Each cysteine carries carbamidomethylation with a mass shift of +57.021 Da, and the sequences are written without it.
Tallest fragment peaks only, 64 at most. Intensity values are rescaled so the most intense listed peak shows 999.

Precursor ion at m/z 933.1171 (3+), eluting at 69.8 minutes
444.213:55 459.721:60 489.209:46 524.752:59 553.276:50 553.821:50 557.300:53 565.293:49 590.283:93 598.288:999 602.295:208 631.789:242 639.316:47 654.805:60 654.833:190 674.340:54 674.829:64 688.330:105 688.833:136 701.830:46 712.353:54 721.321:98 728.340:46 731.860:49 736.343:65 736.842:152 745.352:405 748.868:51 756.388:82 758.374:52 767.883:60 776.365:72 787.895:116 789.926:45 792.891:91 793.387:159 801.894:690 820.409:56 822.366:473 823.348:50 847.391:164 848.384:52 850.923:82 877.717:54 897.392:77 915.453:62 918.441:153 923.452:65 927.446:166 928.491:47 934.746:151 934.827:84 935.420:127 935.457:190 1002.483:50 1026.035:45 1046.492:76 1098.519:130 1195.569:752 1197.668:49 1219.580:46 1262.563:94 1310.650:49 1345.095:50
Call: AKCELSSAAQTDINLPYLTM[+15.9949]DASGPK
Chance of being right: 0.99
Could also be: n/a
Modified residues: oxidation on M20
Mass error: -0.5 ppm
Neutral mass: 2796.329 Da
Stretches of unproven order: A1-C3, T11-D12, M20-K26
Ion assignments:
444.213 55 internal TDIN
459.721 60 b9++
489.209 46 b4
524.752 59 none
553.276 50 none
553.821 50 none
557.300 53 none
565.293 49 none
590.283 93 none
598.288 999 y11++
602.295 208 b5
631.789 242 b12++
639.316 47 none
654.805 60 none
654.833 190 y12++
674.340 54 none
674.829 64 none
688.330 105 b13++
688.833 136 b13++ M+1
701.830 46 none
712.353 54 none
721.321 98 y7
728.340 46 none
731.860 49 none
736.343 65 b14-H2O++
736.842 152 b14-NH3++
745.352 405 b14++
748.868 51 none
756.388 82 none
758.374 52 none
767.883 60 none
776.365 72 b7
787.895 116 none
789.926 45 none
792.891 91 b15-H2O++
793.387 159 b15-NH3++
801.894 690 b15++
820.409 56 none
822.366 473 y8
823.348 50 none
847.391 164 b8
848.384 52 none
850.923 82 none
877.717 54 none
897.392 77 none
915.453 62 none
918.441 153 b9
923.452 65 b17-NH3++
927.446 166 prec-NH3+++
928.491 47 none
934.746 151 none
934.827 84 none
935.420 127 none
935.457 190 y9
1002.483 50 y19-H2O++
1026.035 45 none
1046.492 76 b10
1098.519 130 y10
1195.569 752 y11
1197.668 49 none
1219.580 46 y23++
1262.563 94 b12
1310.650 49 none
1345.095 50 none

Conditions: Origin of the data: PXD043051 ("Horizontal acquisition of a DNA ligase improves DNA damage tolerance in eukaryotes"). The biological material was derived from Adineta vaga. Recorded for this sample: material: whole animal soluble protein extract. Protein digestion was performed with trypsin. What were the spectra measured on? timsTOF Pro.